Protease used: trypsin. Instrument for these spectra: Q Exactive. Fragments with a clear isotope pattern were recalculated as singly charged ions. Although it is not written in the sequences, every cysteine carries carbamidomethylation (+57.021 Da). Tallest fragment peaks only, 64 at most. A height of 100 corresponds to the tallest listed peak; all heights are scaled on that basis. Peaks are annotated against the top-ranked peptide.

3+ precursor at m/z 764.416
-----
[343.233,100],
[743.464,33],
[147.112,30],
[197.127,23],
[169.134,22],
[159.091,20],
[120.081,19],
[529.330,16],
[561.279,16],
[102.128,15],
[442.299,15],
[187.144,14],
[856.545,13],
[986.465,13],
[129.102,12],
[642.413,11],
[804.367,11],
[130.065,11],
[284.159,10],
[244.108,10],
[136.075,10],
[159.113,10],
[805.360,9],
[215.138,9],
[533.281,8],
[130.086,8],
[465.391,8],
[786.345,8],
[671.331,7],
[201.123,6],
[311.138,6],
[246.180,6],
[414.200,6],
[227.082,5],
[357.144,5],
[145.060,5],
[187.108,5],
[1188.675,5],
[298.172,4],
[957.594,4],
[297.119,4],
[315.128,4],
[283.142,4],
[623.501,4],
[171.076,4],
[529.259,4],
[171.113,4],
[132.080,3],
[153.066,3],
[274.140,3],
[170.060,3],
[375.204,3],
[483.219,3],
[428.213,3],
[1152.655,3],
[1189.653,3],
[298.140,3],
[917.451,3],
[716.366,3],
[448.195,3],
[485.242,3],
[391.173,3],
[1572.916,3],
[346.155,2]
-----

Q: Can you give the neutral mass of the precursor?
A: (m/z − 1.00728) × 3 = 2290.226 Da.

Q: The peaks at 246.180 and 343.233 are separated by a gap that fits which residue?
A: The two peaks differ by 97.053; this matches proline (P), residue mass 97.053.

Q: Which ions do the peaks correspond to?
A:
  147.112 y(1) +K
  246.180 y(2) +V
  343.233 y(3) +P
  442.299 y(4) +V
  529.330 y(5) +S
  642.413 y(6) +L
  743.464 y(7) +T
  856.545 y(8) +L
  957.594 y(9) +T
  1188.675 y(12) +SGS
  244.108 b(2) +WG
  391.173 b(3) +F
  448.195 b(4) +G
  561.279 b(5) +L
  804.367 b(8) +GAD
  917.451 b(9) +I
  129.102 y(1)-H2O
  130.086 y(1)-NH3
  671.331 b(7)-H2O
  786.345 b(8)-H2O
  986.465 b(10)-H2O
  533.281 a(5)
  145.060 internal SG
  159.113 internal SV-CO
  169.134 internal VP-CO
  171.113 internal GL
  187.108 internal SV
  187.144 internal TL-CO
  197.127 internal VP
  201.123 internal IS
  215.138 internal TL
  274.140 internal SVS
  284.159 internal SVP
  120.081 imm(F)
  159.091 imm(W)

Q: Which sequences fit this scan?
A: WGFGLGADISVSGSTLTLSVPVK
ID confidence: 99%
Also possible: none

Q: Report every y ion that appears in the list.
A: y1, y2, y3, y4, y5, y6, y7, y8, y9 and y12.

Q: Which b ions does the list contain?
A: b2, b3, b4, b5, b8 and b9.